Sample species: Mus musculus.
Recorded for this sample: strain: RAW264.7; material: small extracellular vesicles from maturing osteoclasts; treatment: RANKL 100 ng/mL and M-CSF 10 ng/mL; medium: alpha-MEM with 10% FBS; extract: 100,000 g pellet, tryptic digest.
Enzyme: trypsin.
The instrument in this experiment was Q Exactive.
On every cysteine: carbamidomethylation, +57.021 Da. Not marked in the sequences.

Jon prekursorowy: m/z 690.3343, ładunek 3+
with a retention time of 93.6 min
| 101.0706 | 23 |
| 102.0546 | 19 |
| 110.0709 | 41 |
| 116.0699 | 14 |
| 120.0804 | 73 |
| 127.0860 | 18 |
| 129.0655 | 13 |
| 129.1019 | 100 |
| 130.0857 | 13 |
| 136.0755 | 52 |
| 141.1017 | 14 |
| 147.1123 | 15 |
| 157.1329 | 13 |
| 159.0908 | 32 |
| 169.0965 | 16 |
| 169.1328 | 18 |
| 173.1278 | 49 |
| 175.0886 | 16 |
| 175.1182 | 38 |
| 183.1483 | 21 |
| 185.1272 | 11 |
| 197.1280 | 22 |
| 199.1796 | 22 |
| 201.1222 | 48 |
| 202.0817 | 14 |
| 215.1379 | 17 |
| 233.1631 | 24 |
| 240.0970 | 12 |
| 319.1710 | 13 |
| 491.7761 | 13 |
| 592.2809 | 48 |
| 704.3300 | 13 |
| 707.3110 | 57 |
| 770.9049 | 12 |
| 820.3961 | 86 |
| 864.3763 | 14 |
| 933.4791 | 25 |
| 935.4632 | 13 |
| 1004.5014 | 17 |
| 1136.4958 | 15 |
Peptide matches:
  AMKGFGTDEQAIIDCLGSR - very likely
Modifications: only the fixed ones
Calculated monoisotopic mass: 2067.9718 Da
Mass error: +4.5 ppm
Intensity explained: 33%
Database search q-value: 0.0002
Protein: Annexin A11 (Anxa11, P97384)
Position in protein: 210-228
Species: Mus musculus
Neutral mass: 2067.981 Da
Residues the ladder does not order: A1-A11, D14-L16, G17-S18
Assigned peaks:
mz,ion
820.3961,y7
120.0804,imm F
707.3110,y6
175.1182,y1
933.4791,y8
101.0706,imm Q
102.0546,imm E
175.0886,a2
1136.4958,b11
319.1710,y3